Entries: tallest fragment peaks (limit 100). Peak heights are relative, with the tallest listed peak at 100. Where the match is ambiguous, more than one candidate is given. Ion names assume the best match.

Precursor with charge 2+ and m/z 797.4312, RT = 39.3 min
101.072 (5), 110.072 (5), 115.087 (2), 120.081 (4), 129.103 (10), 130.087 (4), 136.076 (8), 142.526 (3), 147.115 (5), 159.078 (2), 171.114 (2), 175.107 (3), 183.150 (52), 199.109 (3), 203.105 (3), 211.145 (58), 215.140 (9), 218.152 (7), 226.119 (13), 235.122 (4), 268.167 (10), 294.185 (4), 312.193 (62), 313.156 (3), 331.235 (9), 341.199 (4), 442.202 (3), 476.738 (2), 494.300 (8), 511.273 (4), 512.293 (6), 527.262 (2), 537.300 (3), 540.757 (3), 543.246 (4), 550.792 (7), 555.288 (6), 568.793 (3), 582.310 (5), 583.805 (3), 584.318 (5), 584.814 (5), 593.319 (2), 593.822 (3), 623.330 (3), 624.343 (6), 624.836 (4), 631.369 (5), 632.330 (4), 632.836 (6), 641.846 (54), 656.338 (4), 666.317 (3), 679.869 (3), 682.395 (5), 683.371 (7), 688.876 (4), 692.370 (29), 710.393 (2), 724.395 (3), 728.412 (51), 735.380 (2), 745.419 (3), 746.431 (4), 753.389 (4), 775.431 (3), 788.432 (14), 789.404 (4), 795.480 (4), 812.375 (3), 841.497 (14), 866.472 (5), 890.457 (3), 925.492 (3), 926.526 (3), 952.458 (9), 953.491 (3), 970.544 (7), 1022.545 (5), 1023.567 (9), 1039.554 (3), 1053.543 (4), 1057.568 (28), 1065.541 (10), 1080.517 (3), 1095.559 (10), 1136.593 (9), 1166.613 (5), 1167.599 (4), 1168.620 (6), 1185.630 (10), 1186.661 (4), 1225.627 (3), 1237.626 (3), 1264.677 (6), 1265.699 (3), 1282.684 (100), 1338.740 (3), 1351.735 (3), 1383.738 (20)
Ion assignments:
y11	1282.684
b3	312.193
b2	211.145
y11++	641.846
a2	183.150
y6	728.412
y12++	692.370
y9	1057.568
y12	1383.738
y7	841.497
parent-H2O++	788.432
internal PQ	226.119
y10	1185.630
y1-H2O	129.103
y3	331.235
internal IT	215.140
Y immonium	136.076
y4	494.300
y8	970.544
y2	218.152
b10++	550.792
y12-H2O++	683.371
b6	624.343
y11-H2O	1264.677
y10-NH3	1168.620
y11-H2O++	632.836
H immonium	110.072
internal PHYLA	582.310
y1	147.115
y10-NH3++	584.814
Q immonium	101.072
y10-H2O++	584.318
y5	631.369
b8	866.472
b3-H2O	294.185
y1-NH3	130.087
internal LPHY	511.273
b7	753.389
b11++	632.330
b12++	688.876
internal PH	235.122
internal TP	199.109
b5	537.300
y10++ isotope	593.822
y9-H2O	1039.554
b12-H2O++	679.869
b13++	724.395
b7-H2O	735.380
y10++	593.319
internal TP-CO	171.114
Candidate: PITPQSELPHYLAK, 90%
Mods: none; Elemental formula: C74H116N18O21; Explained intensity: 77%; Order taken from the database: P1-I2

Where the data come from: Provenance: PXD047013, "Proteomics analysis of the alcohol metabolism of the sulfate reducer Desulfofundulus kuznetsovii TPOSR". Source organism: Desulfofundulus sp. TPOSR. The sample: strain: TPOSR (DSM 110707); genome: GCF_011393055.1; material: cells; treatment: lactate (20 mM) as electron donor; time: mid-exponential phase. Protease for the digest: trypsin. Mass spectrometer Orbitrap Exploris 480, fragmentation HCD.